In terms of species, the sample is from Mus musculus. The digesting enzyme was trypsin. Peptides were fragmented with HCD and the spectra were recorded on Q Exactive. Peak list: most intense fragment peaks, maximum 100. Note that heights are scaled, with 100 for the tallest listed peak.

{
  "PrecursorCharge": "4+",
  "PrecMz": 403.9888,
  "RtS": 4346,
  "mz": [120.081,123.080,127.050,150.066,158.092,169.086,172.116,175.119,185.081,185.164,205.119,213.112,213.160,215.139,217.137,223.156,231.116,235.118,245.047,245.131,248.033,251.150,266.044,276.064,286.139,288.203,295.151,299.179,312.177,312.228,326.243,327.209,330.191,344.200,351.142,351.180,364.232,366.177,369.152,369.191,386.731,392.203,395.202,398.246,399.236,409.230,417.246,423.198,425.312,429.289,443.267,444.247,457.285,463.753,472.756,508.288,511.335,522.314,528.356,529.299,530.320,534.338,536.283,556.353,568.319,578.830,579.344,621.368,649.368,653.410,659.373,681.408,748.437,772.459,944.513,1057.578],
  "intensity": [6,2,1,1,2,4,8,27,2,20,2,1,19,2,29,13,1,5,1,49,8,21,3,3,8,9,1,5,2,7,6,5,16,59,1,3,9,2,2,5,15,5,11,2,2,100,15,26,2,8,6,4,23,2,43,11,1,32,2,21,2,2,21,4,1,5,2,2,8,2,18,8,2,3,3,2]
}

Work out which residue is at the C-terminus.
Arginine, R.

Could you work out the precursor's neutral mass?
Neutral mass = 4 × (m/z − 1.00728) = 1611.926 Da.

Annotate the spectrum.
y1 at 175.119; y2 at 312.177; y3 at 409.230; y3^2 at 205.119; y4 at 522.314; y5 at 659.373; y5^2 at 330.191; y6 at 772.459; y6^2 at 386.731; y7^2 at 444.247; y8 at 944.513; y8^2 at 472.756; y9^2 at 529.299; y10^2 at 578.830; b2 at 245.131; b3 at 344.200; b4 at 457.285; b5 at 556.353; y1-NH3 at 158.092; y2-NH3 at 295.151; y3-NH3 at 392.203; y8-H2O^2 at 463.753; a2 at 217.137; a4 at 429.289; a5 at 528.356; int LV-CO at 185.164; int LV at 213.160; int LH-CO at 223.156; int PH at 235.118; int LH at 251.150; int LGD at 286.139; int VLV at 312.228; int LVL at 326.243; int LHI at 364.232; int DLH at 366.177; int GDLH at 423.198; int LVLV at 425.312

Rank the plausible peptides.
MLVLVLGDLHIPHR
Certainty: secure, 99%

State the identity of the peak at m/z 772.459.
For m/z 772.459, the assignment is y6: the last 6 residues (LHIPHR), charge 1+.